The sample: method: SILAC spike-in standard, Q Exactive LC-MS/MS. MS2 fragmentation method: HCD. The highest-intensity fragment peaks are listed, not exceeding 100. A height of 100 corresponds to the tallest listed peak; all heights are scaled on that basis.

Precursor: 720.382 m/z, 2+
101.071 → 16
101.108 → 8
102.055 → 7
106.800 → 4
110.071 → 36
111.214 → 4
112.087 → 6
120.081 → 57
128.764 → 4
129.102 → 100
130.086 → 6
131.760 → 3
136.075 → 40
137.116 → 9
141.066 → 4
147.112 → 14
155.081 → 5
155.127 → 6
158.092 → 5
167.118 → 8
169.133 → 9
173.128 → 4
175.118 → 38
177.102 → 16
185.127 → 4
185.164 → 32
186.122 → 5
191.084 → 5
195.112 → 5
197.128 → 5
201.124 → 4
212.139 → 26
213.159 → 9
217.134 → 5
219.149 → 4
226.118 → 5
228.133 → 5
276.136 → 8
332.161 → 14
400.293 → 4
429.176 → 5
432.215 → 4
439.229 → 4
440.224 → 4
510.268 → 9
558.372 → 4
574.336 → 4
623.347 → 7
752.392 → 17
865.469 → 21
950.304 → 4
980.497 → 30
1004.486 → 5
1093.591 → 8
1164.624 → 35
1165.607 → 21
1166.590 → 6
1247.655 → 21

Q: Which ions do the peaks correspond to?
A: 136.075 is immonium Y, 175.118 is y1, 1164.624 is y10, 980.497 is y8, 212.139 is b2-CH4SO, 865.469 is y7, 1247.655 is y11-CH4SO, 752.392 is y6, 332.161 is internal M[+15.9949]AL, 510.268 is y4, 276.136 is b2, 101.108 is a1, 1093.591 is y9, 102.055 is immonium E, 623.347 is y5, 112.087 is immonium R-NH3, 158.092 is y1-NH3, 439.229 is y3

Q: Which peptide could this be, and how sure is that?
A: KM[+15.9949]ALDIEIATYR (99%)